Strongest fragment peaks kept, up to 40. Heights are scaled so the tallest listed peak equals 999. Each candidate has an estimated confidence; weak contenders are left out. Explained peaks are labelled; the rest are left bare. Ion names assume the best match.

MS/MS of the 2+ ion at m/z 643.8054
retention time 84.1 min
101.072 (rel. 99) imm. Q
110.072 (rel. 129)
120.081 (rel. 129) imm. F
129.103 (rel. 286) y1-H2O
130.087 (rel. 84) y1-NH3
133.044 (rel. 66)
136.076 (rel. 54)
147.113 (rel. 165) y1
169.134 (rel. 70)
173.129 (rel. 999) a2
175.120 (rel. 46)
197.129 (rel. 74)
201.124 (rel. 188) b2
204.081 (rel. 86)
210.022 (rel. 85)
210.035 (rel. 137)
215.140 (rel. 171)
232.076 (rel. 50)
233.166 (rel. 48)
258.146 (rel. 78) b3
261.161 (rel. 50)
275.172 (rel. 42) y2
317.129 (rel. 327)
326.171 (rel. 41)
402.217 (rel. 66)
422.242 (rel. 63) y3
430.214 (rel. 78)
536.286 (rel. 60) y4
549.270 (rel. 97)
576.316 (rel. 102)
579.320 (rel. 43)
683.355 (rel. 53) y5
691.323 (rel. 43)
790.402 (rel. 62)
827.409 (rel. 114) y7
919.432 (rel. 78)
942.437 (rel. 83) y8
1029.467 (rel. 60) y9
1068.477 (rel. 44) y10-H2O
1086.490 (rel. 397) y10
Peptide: SIGSDGSFNFQK
Confidence: very high
PTMs: none
Elemental formula: C56H83N15O20
Matched intensity: 60%
Bonds covered: 9 of 11
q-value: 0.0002
Source protein: Apolipophorins (apolpp, Q9V496)
Residues: 1221-1232
Measured neutral mass: 1285.596 Da
Specificity: one end was not made by the enzyme

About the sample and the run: Species: Drosophila melanogaster. Protein cleavage by trypsin. Fragmentation type: HCD.